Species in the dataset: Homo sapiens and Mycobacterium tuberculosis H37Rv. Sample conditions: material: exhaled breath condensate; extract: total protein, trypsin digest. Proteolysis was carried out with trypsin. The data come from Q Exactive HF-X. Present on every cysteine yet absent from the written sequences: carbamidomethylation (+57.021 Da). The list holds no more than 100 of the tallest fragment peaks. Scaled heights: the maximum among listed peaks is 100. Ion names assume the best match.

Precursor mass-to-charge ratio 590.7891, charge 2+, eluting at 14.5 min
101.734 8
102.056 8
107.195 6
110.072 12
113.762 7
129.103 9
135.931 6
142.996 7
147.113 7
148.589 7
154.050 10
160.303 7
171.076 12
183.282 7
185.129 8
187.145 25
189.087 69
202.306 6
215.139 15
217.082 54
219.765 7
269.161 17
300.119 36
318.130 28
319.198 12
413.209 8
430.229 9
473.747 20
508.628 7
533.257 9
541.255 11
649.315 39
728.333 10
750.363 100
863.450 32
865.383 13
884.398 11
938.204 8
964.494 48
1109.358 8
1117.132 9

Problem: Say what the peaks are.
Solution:
750.363: y7
189.087: a2
217.082: b2
964.494: y9
649.315: y6
300.119: b3-H2O
863.450: y8
318.130: b3
187.145: int(TL-CO)
473.747: y9-H2O++
215.139: int(TL)
319.198: y3
129.103: y1-H2O
430.229: y4-NH3
102.056: imm. E
147.113: y1

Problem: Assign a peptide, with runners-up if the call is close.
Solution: SETLTSDQTAK (high)

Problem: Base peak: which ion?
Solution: Peak m/z 750.363 -> y7: the last 7 residues (TSDQTAK), charge 1+.

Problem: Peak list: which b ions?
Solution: b2 and b3.

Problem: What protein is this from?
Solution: Protein translocase subunit SecF (secF, P9WGN9, Mycobacterium tuberculosis), residues 141 to 151.

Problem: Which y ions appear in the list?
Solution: y1, y3, y6, y7, y8 and y9.